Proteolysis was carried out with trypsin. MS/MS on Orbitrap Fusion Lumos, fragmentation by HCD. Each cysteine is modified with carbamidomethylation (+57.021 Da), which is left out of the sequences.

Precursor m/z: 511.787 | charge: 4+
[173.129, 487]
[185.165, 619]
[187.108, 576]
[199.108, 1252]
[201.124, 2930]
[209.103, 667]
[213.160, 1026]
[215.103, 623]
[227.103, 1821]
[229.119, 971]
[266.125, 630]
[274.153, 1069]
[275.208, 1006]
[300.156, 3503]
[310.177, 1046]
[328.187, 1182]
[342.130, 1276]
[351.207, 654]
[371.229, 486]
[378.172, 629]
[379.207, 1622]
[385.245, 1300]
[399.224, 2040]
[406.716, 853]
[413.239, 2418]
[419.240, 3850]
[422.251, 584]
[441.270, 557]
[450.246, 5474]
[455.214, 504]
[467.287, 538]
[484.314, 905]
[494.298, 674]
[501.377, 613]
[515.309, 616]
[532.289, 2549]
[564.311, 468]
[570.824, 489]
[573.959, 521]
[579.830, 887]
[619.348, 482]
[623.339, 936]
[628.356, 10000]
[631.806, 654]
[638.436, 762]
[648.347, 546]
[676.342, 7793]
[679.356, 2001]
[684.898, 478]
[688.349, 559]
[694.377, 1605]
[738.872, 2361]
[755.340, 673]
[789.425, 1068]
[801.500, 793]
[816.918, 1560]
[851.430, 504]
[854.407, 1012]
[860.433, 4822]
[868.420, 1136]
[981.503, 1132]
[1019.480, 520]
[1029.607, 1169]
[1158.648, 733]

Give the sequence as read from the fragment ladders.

Converting the precursor at m/z 511.787 (4+) to neutral mass gives 2043.119 Da.

y-ion series, C-terminus onward, starting at 19.018 (water plus a proton):
y2 275.208: +256.190 = a gap consistent with K + K
y4 501.377: +226.169 = a gap consistent with L/I + L/I
y5 638.436: +137.059 = H
y6 801.500: +163.064 = Y
y8 1029.607: +228.107 = a gap that may be D + L/I, or E + V, or M + P (this step gives no order)
y9 1158.648: +129.041 = E
Final y -> MH+: 885.48 = an unread stretch

The b series goes from the N-terminus, and its starting value is a proton (1.007):
b2 209.103: +208.096 = a gap that may be A + H (this step gives no order)
b3 266.125: +57.022 = G
b4 379.207: +113.082 = L/I
b5 450.246: +71.039 = A
b7 676.342: +226.096 = a gap that may be E + P (this step gives no order)
b8 789.425: +113.083 = L/I

Given the precursor mass, the b ion at 789.425 and the y ion at 1158.648 break bonds that are 97.06 apart: P

What the steps support is [gap 208.096]GLA[gap 226.096]LPE[gap 228.107]YH[gap 226.169][gap 256.190]; they leave the rest open. Each L may be isoleucine.

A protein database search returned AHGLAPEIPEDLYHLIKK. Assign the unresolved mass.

- AH: calculated 208.096, observed 208.096
- PE: calculated 226.095, observed 226.096
- DL: calculated 228.111, observed 228.107
- LI: calculated 226.168, observed 226.169
- KK: calculated 256.190, observed 256.190
Total: 2043.115 Da calculated, 2043.119 Da from the precursor.

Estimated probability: 0.99
Interpreted peaks:
275.208: y2
501.377: y4
638.436: y5
801.500: y6
1029.607: y8
515.309: y8++
1158.648: y9
579.830: y9++
628.356: y10++
419.240: y10+++
684.898: y11++
209.103: b2
266.125: b3
379.207: b4
450.246: b5
274.153: b6++
676.342: b7
789.425: b8
570.824: y9-H2O++
619.348: y10-H2O++
422.251: a5
648.347: a7
199.108: internal PE-CO
201.124: internal DL-CO
227.103: internal PE
229.119: internal DL
342.130: internal PED
455.214: internal IPED
755.340: internal PEDLYH
Another precursor seems to contribute: DRFLFCAEAIYK, charge 3, m/z 511.59; its peaks: y2 310.177, y4 494.298, b4 532.289, y5 623.339, b5 679.356, y6 694.377, y7 854.407